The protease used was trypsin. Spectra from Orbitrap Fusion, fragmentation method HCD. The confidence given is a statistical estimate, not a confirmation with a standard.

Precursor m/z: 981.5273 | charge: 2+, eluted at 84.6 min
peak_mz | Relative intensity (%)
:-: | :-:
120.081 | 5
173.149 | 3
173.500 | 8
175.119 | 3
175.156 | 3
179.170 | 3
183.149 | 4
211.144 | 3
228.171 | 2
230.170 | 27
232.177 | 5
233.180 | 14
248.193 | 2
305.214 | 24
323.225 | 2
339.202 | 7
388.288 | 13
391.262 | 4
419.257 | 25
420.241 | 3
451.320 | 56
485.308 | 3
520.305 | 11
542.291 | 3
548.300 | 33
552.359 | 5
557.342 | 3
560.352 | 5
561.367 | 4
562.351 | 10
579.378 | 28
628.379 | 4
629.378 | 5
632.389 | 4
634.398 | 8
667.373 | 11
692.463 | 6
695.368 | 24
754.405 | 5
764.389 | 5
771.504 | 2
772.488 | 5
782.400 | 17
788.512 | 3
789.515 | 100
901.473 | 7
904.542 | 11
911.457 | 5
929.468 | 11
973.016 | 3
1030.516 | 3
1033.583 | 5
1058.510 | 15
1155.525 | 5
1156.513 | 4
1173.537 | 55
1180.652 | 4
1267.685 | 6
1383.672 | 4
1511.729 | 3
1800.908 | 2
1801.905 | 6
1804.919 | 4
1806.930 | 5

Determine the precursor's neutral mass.
1961.040 Da, where the mass equals 2 times (m/z − 1.00728).

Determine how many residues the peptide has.
Its length is 11 residues.

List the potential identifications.
(+304.21)-NEFSFEDPLQK(+304.21) - very high

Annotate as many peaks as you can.
immonium F 120.081
PL-CO internal 183.149
PL internal 211.144
whole tag 305.214
PLQ internal 339.202
a1 391.262
b1 419.257
y1 451.320
a2 520.305
b2 548.300
y2-H2O 561.367
y2-NH3 562.351
y2 579.378
a3 667.373
y3 692.463
b3 695.368
a4 754.405
b4-H2O 764.389
y4-H2O 771.504
y4-NH3 772.488
b4 782.400
y4 789.515
a5 901.473
y5 904.542
b5-H2O 911.457
b5 929.468
p-NH3^2 973.016
a6 1030.516
y6 1033.583
b6 1058.510
b7-H2O 1155.525
b7-NH3 1156.513
b7 1173.537
y7 1180.652
y8 1267.685
b9 1383.672
b10 1511.729